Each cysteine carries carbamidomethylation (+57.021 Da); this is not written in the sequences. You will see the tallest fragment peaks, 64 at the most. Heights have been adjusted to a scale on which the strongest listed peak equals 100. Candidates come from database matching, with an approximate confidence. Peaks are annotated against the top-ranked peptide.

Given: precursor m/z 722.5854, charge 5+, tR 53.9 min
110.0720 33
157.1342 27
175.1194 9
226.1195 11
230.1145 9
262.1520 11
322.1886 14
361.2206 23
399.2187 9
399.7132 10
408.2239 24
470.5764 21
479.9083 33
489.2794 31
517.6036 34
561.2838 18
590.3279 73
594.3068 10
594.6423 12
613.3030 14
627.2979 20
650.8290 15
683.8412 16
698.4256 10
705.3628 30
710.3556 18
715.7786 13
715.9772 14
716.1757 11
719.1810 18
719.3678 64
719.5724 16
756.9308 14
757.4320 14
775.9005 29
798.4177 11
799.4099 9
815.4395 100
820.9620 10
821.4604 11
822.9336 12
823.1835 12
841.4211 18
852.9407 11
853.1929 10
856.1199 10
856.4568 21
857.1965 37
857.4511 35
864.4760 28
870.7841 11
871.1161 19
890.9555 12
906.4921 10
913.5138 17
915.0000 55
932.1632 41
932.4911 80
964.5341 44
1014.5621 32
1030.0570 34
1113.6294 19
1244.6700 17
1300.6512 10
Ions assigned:
  175.12 y1 +R
  262.15 y2 +S
  361.22 y3 +V
  489.28 y4 +Q
  590.33 y5 +T
  815.44 y7 +PQ
  408.22 y7^2
  756.93 y13^2
  820.96 y14^2 +Q
  864.48 y15^2 +S
  915.00 y16^2 +T
  964.53 y17^2 +V
  1030.06 y18^2 +M
  322.19 b3 +AIH
  1300.65 b11
  650.83 b11^2
  479.91 b12^3 +H
  775.90 b13^2 +L
  517.60 b13^3
  841.42 b14^2 +M
  561.28 b14^3
  890.96 b15^2 +V
  594.31 b15^3
  856.12 b22^3
  932.16 b24^3 +ID
  798.42 y7-NH3
  399.22 y7-H2O^2
  399.71 y7-NH3^2
  906.49 y16-NH3^2
  710.36 b12-H2O^2
  157.13 a2
  719.18 precursor-NH3^5
  226.12 int PQ
  230.11 int QT
  110.07 imm(H)
  594.64 b15^3 iso1
  757.43 y13^2 iso1
  821.46 y14^2 iso1
  856.46 b22^3 iso1
  932.49 b24^3 iso1
Interpretation: AIHNIFRMTESHLMVTSQSLRLIDPQTQVSR
Confidence: almost certain
Alternative assignments: none
Modified residues: none | Error: +5.3 ppm | Bond coverage: 16 of 30 | Neutral mass: 3607.891 Da | Order not shown by the fragments: A1-H3, N4-S11, S19-L22, I23-D24, P25-Q26

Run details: In terms of species, the sample is from Homo sapiens. Proteolysis: trypsin. Spectra were acquired by HCD fragmentation.